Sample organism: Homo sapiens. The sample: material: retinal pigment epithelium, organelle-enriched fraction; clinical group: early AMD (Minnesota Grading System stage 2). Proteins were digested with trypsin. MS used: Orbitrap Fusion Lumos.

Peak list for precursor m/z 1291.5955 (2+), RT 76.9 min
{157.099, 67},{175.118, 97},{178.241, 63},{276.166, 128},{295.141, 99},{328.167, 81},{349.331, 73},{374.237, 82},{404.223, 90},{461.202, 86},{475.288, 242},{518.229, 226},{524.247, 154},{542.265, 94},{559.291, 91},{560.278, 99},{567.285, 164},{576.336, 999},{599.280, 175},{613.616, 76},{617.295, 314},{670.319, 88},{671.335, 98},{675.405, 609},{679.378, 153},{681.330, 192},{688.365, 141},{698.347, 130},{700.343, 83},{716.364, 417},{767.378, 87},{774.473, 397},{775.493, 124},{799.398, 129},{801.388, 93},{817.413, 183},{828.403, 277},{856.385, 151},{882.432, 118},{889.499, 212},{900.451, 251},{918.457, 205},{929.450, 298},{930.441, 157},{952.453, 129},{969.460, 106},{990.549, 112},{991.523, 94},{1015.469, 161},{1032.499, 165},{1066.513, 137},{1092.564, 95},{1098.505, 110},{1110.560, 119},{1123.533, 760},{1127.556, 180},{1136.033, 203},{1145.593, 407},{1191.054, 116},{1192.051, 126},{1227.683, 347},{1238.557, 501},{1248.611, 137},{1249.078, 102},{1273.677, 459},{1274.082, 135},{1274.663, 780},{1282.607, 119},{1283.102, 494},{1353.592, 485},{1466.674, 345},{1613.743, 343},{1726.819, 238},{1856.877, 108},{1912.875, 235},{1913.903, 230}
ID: SPQGTAQGELFLDDGHTFNYQTR [0.99]
Elemental formula: C112H164N32O39; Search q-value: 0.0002; Protein match: Neutral alpha-glucosidase AB (GANAB, Q14697); Termini: one end was not made by the enzyme
Identified fragments:
* 157.099 = a_2
* 175.118 = y_1
* 276.166 = y_2
* 295.141 = b_3-H2O
* 404.223 = y_3
* 524.247 = b_6-H2O
* 542.265 = b_6
* 567.285 = y_4
* 670.319 = b_7
* 681.330 = y_5
* 828.403 = y_6
* 856.385 = b_9
* 929.450 = y_7
* 952.453 = b_10-NH3
* 969.460 = b_10
* 1066.513 = y_8
* 1098.505 = b_11-H2O
* 1123.533 = y_9
* 1191.054 = y_21-NH3++
* 1238.557 = y_10
* 1282.607 = precursor-H2O++
* 1283.102 = precursor-NH3++
* 1353.592 = y_11
* 1466.674 = y_12
* 1613.743 = y_13
* 1726.819 = y_14
* 1912.875 = y_16